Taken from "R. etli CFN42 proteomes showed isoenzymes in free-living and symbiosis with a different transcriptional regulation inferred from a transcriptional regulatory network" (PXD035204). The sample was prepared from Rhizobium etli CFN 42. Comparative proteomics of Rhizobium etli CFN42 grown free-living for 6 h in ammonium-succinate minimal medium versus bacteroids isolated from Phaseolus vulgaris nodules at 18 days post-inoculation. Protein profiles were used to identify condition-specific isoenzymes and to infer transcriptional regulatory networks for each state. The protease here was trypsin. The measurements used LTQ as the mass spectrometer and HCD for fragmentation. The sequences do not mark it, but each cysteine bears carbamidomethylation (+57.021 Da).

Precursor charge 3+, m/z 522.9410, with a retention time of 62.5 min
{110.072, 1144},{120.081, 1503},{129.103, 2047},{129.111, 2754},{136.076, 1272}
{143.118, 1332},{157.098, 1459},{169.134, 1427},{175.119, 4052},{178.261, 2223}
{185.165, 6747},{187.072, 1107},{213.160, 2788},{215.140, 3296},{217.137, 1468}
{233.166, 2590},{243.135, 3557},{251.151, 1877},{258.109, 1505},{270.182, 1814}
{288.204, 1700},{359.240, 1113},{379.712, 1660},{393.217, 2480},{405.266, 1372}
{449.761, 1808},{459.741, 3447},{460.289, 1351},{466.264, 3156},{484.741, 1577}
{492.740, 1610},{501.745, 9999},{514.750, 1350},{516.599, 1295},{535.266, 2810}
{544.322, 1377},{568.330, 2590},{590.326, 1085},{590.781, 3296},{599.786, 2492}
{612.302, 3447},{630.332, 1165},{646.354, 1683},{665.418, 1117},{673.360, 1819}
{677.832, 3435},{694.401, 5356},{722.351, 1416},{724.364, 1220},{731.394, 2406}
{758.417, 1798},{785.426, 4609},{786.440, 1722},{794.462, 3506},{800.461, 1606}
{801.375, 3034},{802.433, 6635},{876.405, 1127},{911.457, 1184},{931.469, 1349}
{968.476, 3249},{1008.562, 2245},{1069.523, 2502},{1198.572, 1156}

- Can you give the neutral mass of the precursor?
  Evaluating 3 × (m/z − 1.00728) gives 1565.801 Da.

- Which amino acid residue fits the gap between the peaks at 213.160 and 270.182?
  The difference is 57.022, which corresponds to glycine (G), residue mass 57.021.

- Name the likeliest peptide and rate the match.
  #1 IVGVETGGCPHTAIR (confidence 99%)

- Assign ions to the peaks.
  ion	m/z
immonium H	110.07
y1	175.12
a2	185.17
b2	213.16
b3	270.18
y2	288.20
y3	359.24
y4	460.29
y9^2+	484.74
y10^2+	535.27
y11-18^2+	590.78
y11^2+	599.79
y13^2+	677.83
y6	694.40
y8	911.46
y9	968.48
y10	1069.52
y11	1198.57

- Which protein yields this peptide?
  Urease accessory protein UreG (ureG, Q2K522), residues 64 to 78.

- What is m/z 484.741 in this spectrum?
  What appears at m/z 484.741 is y9^2+, namely the last 9 residues (GGCPHTAIR), charge 2+.

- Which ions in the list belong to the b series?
  b2 and b3.